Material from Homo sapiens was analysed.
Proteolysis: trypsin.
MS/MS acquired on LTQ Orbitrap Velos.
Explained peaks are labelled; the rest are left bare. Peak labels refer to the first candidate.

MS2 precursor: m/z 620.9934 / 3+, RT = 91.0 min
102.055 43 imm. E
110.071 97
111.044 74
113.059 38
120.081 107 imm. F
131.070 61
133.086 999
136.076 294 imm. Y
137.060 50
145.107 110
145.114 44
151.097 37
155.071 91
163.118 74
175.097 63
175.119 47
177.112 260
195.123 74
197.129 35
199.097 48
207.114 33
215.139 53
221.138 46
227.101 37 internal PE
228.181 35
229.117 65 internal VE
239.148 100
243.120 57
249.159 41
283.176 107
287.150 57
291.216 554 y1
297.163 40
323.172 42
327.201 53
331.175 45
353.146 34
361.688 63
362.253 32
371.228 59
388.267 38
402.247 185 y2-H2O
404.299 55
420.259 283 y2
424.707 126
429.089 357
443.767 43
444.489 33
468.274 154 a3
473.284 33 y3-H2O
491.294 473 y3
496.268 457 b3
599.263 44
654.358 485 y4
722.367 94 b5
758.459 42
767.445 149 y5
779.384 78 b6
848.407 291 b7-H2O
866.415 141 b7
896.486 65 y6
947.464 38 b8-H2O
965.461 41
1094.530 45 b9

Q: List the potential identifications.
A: [+144.1021]-FGFPEGSVELYAEK[+144.1021] (almost certain)

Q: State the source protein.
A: Small ribosomal subunit protein uS3 (RPS3, P23396), residues 77 to 90.

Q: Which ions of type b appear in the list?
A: b3, b5, b6, b7 and b9.